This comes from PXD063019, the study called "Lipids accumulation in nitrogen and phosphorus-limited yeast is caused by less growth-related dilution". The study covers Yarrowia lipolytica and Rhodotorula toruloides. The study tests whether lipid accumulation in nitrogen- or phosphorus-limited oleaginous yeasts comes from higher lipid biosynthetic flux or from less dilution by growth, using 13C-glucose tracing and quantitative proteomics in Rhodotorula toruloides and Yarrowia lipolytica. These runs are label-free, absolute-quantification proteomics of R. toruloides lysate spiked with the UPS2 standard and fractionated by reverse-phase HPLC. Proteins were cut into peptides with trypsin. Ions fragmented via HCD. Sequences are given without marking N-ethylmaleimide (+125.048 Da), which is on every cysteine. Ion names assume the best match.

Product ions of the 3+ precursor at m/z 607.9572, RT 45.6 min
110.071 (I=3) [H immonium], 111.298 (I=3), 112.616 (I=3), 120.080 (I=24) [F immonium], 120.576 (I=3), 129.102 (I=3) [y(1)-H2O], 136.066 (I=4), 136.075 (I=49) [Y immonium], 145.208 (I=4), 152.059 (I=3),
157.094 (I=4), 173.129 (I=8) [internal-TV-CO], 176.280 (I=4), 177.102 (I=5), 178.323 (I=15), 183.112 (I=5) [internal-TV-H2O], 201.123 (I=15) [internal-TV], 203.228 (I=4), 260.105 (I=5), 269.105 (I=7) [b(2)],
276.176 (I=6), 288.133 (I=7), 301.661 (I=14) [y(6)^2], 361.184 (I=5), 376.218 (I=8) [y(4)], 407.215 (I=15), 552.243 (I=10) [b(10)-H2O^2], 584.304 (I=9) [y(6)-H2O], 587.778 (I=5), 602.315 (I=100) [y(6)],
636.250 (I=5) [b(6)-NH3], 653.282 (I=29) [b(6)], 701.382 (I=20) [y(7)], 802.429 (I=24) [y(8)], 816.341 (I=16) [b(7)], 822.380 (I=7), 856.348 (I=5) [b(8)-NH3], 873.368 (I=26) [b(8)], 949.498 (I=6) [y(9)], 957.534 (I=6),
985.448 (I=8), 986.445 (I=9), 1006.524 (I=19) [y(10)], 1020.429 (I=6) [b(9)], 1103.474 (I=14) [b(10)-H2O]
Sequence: MHQANAYGFTVPEGATK
Est. probability: 99%
PTMs: none | Elemental formula: C80H120N22O25S | Calculated mass: 1820.8516 Da | Precursor mass error: -1.0 ppm | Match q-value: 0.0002 | Observed mass: 1820.850 Da | Order taken from the database: M1-H2, Q3-A6, P12-E13, G14-K17